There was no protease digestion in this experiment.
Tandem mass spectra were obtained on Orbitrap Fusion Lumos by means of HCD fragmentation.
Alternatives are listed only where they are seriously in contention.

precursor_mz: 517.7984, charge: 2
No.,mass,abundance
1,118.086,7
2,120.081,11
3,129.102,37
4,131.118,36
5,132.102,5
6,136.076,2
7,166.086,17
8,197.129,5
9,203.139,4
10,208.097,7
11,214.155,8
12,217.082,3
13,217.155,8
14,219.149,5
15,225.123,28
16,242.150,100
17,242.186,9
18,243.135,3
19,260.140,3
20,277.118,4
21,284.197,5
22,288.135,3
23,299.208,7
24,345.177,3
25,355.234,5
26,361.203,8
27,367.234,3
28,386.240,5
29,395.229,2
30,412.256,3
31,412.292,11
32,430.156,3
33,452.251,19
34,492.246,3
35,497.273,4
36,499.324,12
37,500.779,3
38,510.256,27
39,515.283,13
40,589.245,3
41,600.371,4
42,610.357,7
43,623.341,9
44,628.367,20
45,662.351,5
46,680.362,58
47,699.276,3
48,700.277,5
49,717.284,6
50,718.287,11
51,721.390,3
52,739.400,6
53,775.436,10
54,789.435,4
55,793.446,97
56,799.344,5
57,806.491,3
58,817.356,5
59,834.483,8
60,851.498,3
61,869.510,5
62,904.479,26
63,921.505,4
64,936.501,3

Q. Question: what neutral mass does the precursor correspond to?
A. 1033.582 Da, i.e. (m/z − 1.00728) × 2.

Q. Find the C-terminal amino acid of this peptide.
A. Phenylalanine, symbol F.

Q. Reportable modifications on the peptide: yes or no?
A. Negative.

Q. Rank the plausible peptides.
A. LQIGLKSEF
Confidence: 0.99

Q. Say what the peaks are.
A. 120.081 [Imm-F]; 166.086 [y1]; 214.155 [a2]; 217.082 [int SE]; 225.123 [b2-NH3]; 242.150 [b2]; 242.186 [int LK]; 277.118 [y2-H2O]; 284.197 [int IGL]; 299.208 [int GLK]; 345.177 [int KSE]; 355.234 [b3]; 386.240 [int GLKS]; 395.229 [b4-NH3]; 412.256 [b4]; 412.292 [int IGLK]; 452.251 [y8-H2O²⁺]; 492.246 [y4-H2O]; 510.256 [y4]; 623.341 [y5]; 662.351 [y6-H2O]; 680.362 [y6]; 775.436 [y7-H2O]; 793.446 [y7]; 851.498 [b8-H2O]; 869.510 [b8]; 904.479 [y8-NH3]; 921.505 [y8]